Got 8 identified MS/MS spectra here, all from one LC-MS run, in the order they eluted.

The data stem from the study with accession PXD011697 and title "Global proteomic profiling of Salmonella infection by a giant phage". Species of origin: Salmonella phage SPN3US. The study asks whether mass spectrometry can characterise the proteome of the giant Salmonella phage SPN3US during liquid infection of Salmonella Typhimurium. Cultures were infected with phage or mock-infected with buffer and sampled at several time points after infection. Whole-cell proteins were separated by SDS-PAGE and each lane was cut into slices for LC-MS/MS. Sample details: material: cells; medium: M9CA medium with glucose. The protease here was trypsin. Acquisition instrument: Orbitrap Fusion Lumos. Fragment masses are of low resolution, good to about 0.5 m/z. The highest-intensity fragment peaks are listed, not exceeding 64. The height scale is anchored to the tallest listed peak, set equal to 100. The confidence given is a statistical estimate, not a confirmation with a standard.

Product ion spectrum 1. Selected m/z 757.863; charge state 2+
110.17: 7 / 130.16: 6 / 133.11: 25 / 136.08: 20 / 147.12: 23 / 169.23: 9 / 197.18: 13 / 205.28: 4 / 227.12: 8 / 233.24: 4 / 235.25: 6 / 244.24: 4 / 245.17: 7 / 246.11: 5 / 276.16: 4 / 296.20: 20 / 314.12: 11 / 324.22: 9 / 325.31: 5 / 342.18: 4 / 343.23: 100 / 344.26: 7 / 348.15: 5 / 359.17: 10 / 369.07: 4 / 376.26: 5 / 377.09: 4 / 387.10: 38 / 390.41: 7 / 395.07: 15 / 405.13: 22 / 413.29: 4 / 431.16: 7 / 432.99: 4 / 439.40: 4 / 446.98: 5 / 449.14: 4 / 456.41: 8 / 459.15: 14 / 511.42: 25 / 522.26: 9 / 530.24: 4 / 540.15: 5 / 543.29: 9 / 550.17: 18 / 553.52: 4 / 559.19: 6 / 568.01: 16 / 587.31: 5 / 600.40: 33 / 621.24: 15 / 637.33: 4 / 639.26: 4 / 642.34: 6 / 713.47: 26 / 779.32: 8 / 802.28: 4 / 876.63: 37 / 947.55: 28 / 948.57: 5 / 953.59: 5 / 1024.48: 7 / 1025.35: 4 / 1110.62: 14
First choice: EDC(+57.02)YAYLGSIPVK
Estimated confidence: 0.99
Share of listed intensity explained: 57%
Taxon: Salmonella phage
Precursor neutral mass: 1513.711 Da
Explained peaks: [(147.12, "y1"), (343.23, "y3"), (456.41, "y4"), (543.29, "y5"), (600.40, "y6"), (713.47, "y7"), (876.63, "y8"), (947.55, "y9"), (1110.62, "y10"), (245.17, "b2"), (405.13, "b3"), (639.26, "b5"), (802.28, "b6"), (130.16, "y1-NH3"), (227.12, "b2-H2O"), (387.10, "b3-H2O"), (550.17, "b4-H2O"), (621.24, "b5-H2O"), (540.15, "a4"), (136.08, "immonium Y"), (948.57, "y9 isotope")]

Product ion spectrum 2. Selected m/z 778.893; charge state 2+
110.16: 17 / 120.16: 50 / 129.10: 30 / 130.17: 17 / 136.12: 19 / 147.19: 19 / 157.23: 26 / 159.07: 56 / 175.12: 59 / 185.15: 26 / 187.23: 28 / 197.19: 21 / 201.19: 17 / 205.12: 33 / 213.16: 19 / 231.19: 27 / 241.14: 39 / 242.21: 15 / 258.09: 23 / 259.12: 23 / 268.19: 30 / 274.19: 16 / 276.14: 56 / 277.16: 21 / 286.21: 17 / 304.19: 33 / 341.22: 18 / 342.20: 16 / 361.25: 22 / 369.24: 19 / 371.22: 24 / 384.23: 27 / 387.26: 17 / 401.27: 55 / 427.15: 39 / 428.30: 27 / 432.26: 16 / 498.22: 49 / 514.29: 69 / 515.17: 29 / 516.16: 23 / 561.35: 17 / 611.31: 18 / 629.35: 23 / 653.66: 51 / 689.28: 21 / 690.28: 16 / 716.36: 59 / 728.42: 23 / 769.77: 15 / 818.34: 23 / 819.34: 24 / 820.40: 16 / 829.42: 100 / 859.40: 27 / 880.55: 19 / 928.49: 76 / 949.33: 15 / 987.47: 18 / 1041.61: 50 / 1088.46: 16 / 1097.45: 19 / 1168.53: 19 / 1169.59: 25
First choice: EEEGALVISDLPER
Estimated confidence: 0.99
Share of listed intensity explained: 46%
Precursor neutral mass: 1555.771 Da
Explained peaks: [(175.12, "y1"), (304.19, "y2"), (401.27, "y3"), (514.29, "y4"), (716.36, "y6"), (829.42, "y7"), (928.49, "y8"), (1041.61, "y9"), (1169.59, "y11"), (259.12, "b2"), (516.16, "b5"), (728.42, "b7"), (384.23, "y3-NH3"), (241.14, "b2-H2O"), (427.15, "b4-H2O"), (498.22, "b5-H2O"), (231.19, "a2"), (611.31, "b6-H2O or y5-H2O"), (629.35, "y5 or b6"), (769.77, "prec-H2O^2+"), (515.17, "y4 isotope")]

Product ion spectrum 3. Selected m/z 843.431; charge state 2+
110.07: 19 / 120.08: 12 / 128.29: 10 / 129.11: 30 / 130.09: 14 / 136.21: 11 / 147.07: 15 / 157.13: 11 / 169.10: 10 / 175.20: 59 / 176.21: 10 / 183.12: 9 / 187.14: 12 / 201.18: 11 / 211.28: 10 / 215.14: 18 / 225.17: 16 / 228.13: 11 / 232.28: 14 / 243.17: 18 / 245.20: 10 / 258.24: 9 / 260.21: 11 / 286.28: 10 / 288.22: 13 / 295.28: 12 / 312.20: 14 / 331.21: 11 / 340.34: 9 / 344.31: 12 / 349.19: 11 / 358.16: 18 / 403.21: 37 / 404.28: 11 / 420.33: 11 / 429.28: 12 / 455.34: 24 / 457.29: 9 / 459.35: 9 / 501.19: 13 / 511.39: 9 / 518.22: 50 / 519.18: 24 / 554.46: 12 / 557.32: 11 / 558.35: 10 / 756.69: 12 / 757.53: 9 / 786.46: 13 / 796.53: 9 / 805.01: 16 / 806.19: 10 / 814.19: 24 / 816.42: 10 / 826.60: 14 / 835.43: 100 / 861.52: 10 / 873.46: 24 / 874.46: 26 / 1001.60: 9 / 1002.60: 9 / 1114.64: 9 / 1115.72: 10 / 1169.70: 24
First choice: RMDDLLQGFVAQHR
Estimated confidence: 0.99
Share of listed intensity explained: 28%
Precursor neutral mass: 1684.847 Da
Explained peaks: [(175.20, "y1"), (312.20, "y2"), (511.39, "y4"), (288.22, "b2"), (403.21, "b3"), (518.22, "b4"), (157.13, "y1-H2O"), (501.19, "b4-NH3"), (129.11, "a1"), (260.21, "a2"), (110.07, "immonium H"), (120.08, "immonium F"), (404.28, "b3 isotope")]

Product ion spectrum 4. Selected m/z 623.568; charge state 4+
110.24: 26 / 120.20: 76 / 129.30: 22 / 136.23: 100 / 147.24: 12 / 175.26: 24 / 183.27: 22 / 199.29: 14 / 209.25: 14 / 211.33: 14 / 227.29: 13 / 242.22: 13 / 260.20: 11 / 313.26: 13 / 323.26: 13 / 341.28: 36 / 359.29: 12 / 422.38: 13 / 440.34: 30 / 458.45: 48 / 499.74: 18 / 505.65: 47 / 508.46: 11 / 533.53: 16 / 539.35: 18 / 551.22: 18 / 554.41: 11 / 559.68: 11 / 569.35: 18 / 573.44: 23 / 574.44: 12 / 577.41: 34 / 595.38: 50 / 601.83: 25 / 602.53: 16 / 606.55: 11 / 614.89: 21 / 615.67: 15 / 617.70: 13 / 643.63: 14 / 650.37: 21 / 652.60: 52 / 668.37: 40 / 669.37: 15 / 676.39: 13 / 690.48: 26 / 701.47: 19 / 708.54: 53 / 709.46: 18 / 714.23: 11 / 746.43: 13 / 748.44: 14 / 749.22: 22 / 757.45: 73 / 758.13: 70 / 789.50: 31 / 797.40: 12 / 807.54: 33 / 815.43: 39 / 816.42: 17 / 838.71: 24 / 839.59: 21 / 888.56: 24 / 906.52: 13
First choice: AHDGSTVFYPLTHNLHQDGILR
Estimated confidence: 0.99
Share of listed intensity explained: 46%
Precursor neutral mass: 2490.243 Da
Explained peaks: [(175.26, "y1"), (458.45, "y4"), (573.44, "y5"), (701.47, "y6"), (533.53, "y9^2+"), (652.60, "y11^2+"), (757.45, "y13^2+"), (505.65, "y13^3+"), (807.54, "y21^3+"), (209.25, "b2"), (569.35, "b6"), (668.37, "b7"), (815.43, "b8"), (714.23, "b13^2+"), (650.37, "b7-H2O"), (440.34, "a5 or y4-H2O"), (110.24, "immonium H"), (120.20, "immonium F"), (136.23, "immonium Y"), (669.37, "b7 isotope"), (816.42, "b8 isotope")]

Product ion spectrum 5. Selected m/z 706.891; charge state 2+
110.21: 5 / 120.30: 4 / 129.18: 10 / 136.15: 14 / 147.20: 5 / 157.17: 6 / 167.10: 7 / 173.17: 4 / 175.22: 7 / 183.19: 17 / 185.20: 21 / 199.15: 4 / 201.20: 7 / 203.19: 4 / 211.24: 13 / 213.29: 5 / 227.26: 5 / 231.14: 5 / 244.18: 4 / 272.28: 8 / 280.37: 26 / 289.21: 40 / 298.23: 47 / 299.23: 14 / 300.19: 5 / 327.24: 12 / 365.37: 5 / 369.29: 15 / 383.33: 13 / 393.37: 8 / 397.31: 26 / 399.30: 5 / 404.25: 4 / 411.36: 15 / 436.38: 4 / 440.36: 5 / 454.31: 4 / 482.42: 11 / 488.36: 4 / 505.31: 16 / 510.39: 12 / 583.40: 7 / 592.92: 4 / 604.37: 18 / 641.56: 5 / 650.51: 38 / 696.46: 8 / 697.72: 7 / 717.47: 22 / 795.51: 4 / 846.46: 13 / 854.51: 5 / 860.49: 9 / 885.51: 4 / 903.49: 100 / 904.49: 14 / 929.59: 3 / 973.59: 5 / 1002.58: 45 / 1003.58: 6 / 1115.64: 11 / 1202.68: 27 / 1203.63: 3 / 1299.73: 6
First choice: IPSLVGELVTDNR
Estimated confidence: 0.99
Share of listed intensity explained: 70%
Taxon: Salmonella phage
Precursor neutral mass: 1411.767 Da
Explained peaks: [(175.22, "y1"), (289.21, "y2"), (404.25, "y3"), (505.31, "y4"), (604.37, "y5"), (717.47, "y6"), (846.46, "y7"), (903.49, "y8"), (1002.58, "y9"), (1115.64, "y10"), (1202.68, "y11"), (1299.73, "y12"), (650.51, "y12^2+"), (211.24, "b2"), (298.23, "b3"), (411.36, "b4"), (510.39, "b5"), (696.46, "b7"), (157.17, "y1-H2O"), (272.28, "y2-NH3"), (488.36, "y4-NH3"), (885.51, "y8-H2O"), (592.92, "y11-H2O^2+"), (280.37, "b3-H2O"), (393.37, "b4-H2O"), (183.19, "a2"), (383.33, "a4"), (482.42, "a5"), (904.49, "y8 isotope"), (1003.58, "y9 isotope"), (1203.63, "y11 isotope")]

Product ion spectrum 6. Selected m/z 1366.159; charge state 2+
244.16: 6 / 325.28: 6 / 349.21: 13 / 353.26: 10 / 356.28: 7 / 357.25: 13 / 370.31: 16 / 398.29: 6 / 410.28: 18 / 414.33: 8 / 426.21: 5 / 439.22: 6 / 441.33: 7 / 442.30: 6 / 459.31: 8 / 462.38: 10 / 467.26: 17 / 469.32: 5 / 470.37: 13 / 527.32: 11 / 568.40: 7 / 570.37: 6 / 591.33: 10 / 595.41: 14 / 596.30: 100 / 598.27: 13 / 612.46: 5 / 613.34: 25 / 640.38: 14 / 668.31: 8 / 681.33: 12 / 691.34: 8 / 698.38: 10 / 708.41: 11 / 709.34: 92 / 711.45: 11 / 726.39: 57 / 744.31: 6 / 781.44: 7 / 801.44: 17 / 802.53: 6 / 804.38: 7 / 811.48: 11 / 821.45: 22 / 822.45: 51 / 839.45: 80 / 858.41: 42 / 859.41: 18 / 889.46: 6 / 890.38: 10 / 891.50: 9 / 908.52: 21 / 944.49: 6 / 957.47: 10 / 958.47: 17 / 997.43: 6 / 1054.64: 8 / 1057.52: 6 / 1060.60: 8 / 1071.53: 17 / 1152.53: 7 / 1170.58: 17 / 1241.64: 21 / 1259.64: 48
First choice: GGLGLAEDTSDAAISC(+57.02)QQVGPIELSDK
Estimated confidence: 0.90
Share of listed intensity explained: 17%
Precursor neutral mass: 2730.303 Da
Explained peaks: [(349.21, "y3"), (462.38, "y4"), (591.33, "y5"), (801.44, "y7"), (858.41, "y8"), (957.47, "y9"), (398.29, "b5"), (469.32, "b6"), (598.27, "b7"), (244.16, "y2-H2O"), (370.31, "a5"), (441.33, "a6"), (570.37, "a7"), (802.53, "y7 isotope"), (859.41, "y8 isotope")]

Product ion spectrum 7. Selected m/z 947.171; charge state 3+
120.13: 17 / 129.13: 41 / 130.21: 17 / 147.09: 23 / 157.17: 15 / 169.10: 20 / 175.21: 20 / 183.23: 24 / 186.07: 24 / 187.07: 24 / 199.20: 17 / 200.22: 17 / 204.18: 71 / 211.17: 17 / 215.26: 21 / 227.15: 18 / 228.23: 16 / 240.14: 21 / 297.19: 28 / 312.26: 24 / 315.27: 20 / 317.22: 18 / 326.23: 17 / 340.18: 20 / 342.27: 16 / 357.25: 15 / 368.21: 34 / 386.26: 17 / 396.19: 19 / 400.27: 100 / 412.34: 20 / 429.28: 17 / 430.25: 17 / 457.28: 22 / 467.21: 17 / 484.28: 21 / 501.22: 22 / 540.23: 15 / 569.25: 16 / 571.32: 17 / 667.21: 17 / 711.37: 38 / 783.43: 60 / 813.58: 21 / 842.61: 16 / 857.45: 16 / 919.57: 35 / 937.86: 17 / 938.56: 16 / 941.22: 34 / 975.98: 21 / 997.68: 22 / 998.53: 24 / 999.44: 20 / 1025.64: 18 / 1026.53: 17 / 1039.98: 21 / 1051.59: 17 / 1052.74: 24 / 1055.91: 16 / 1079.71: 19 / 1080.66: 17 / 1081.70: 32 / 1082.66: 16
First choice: EQGVAEFKLPDRVEC(+57.02)VASLPLTPVGK
Estimated confidence: 0.90
Share of listed intensity explained: 41%
Precursor neutral mass: 2838.491 Da
Explained peaks: [(147.09, "y1"), (204.18, "y2"), (400.27, "y4"), (501.22, "y5"), (711.37, "y7"), (1081.70, "y11"), (813.58, "y15^2+"), (919.57, "y17^2+"), (975.98, "y18^2+"), (1039.98, "y19^2+"), (315.27, "b3"), (129.13, "y1-H2O"), (186.07, "y2-H2O"), (484.28, "y5-NH3"), (396.19, "b4-H2O"), (467.21, "b5-H2O"), (457.28, "a5"), (941.22, "prec-H2O^3+"), (120.13, "immonium F"), (1082.66, "y11 isotope")]

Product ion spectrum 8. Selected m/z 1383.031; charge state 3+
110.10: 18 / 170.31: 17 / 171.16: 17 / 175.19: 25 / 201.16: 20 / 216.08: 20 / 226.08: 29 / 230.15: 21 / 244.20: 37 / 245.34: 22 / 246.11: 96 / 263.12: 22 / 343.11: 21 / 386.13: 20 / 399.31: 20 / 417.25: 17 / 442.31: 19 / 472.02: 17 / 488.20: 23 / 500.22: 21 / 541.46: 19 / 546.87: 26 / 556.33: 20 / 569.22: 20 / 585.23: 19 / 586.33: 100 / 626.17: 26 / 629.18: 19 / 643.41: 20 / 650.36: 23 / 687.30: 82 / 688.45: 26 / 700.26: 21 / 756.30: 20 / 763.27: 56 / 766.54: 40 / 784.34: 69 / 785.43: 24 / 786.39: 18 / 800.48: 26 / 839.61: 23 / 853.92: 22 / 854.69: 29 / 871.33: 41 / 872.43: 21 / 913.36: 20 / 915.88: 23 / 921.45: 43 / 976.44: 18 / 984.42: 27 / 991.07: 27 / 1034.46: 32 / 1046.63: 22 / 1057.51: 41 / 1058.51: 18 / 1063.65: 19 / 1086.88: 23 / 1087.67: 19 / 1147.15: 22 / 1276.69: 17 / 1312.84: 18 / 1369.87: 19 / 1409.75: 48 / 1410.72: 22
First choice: SQTSTAAHHLLEWVNATQPQHESALPGVVWAITPQDAR
Estimated confidence: 0.90
Share of listed intensity explained: 50%
Precursor neutral mass: 4146.071 Da
Explained peaks: [(175.19, "y1"), (246.11, "y2"), (586.33, "y5"), (687.30, "y6"), (800.48, "y7"), (871.33, "y8"), (1057.51, "y9"), (1409.75, "y13"), (216.08, "b2"), (784.34, "b8"), (921.45, "b9"), (1034.46, "b10"), (1276.69, "b12"), (1369.87, "b25^2+"), (343.11, "y3-H2O"), (569.22, "y5-NH3"), (386.13, "b4-H2O"), (488.20, "b5-NH3"), (629.18, "b7-H2O"), (110.10, "immonium H"), (688.45, "y6 isotope"), (785.43, "b8 isotope"), (872.43, "y8 isotope"), (1058.51, "y9 isotope"), (1410.72, "y13 isotope")]